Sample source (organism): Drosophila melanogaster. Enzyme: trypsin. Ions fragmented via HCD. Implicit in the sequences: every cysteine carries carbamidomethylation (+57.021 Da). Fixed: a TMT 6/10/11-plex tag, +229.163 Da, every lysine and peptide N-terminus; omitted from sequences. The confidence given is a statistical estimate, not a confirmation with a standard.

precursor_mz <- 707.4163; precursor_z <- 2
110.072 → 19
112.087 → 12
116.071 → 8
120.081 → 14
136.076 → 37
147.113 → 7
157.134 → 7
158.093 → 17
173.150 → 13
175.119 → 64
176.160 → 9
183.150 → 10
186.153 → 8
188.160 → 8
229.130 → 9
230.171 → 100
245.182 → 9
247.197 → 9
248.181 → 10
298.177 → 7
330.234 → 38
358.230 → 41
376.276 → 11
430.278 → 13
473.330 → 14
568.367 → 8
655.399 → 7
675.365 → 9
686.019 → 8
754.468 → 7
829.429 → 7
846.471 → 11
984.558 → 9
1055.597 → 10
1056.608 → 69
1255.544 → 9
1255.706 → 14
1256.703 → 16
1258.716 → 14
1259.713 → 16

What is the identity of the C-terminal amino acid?
Arginine (R)

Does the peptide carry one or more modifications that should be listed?
None to report.

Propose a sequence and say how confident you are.
- QPISVTEAIAR, probability 99%

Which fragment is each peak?
175.119 → y1 +R
430.278 → y4 +AIA
846.471 → y8
1056.608 → y10 +PI
358.230 → b1 +Q
568.367 → b3 +PI
655.399 → b4 +S
754.468 → b5 +V
984.558 → b7 +TE
1055.597 → b8 +A
158.093 → y1-NH3
229.130 → y2-NH3
330.234 → a1
298.177 → internal PIS
112.087 → immonium R-NH3
230.171 → intact tag

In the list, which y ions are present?
y1, y4, y8 and y10.

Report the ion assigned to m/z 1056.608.
Ion: y10. m/z: 1056.608. Corresponds to the last 10 residues (PISVTEAIAR), charge 1+.